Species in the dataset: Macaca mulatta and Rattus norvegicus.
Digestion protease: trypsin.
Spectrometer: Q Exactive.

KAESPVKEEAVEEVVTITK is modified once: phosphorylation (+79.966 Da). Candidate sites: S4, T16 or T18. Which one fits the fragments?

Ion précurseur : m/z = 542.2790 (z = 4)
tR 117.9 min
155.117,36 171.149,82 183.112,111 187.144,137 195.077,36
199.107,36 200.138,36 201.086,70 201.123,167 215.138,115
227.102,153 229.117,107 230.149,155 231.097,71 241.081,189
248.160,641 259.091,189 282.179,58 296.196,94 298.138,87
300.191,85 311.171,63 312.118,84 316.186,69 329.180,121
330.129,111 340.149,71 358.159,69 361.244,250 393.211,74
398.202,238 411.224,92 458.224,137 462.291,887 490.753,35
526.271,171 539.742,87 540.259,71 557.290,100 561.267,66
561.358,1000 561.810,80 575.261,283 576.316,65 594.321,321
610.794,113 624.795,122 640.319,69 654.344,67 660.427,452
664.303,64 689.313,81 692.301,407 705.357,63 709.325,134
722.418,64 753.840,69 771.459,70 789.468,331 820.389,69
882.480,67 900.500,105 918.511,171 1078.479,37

The modification is on S4: KAES[+79.9663]PVKEEAVEEVVTITK. With the modification on S4 there is a fit to y4 at 462.291, y5 at 561.358 and y6 at 660.427; with it on T16 there is not. Looking at y2 at 248.160, y4 at 462.291 and y5 at 561.358, the match is with S4, not with T18.

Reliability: 99%
Fragment annotation: 248.16 -> y2, 361.24 -> y3, 462.29 -> y4, 561.36 -> y5, 660.43 -> y6, 789.47 -> y7, 918.51 -> y8, 200.14 -> b2, 329.18 -> b3, 692.30 -> b6, 820.39 -> b7, 1078.48 -> b9, 539.74 -> b9(2+), 575.26 -> b10(2+), 624.80 -> b11(2+), 689.31 -> b12(2+), 753.84 -> b13(2+), 640.32 -> b17(3+), 230.15 -> y2-H2O, 771.46 -> y7-H2O, 900.50 -> y8-H2O, 183.11 -> b2-NH3, 311.17 -> b3-H2O, 398.20 -> b4-H3PO4, 594.32 -> b6-H3PO4, 722.42 -> b7-H3PO4, 490.75 -> b9-H3PO4(2+), 526.27 -> b10-H3PO4(2+), 664.30 -> a6, 187.14 -> int(TI-CO), 201.09 -> int(AE), 201.12 -> int(VT), 215.14 -> int(TI), 229.12 -> int(VE), 231.10 -> int(EE-CO), 241.08 -> int(EE-H2O), 259.09 -> int(EE), 282.18 -> int(VVT-H2O), 300.19 -> int(VVT), 312.12 -> int(EEA-H2O), 316.19 -> int(TIT), 330.13 -> int(EEA), 340.15 -> int(VEE-H2O), 358.16 -> int(VEE), 458.22 -> int(KEEA), 654.34 -> int(PVKEEA)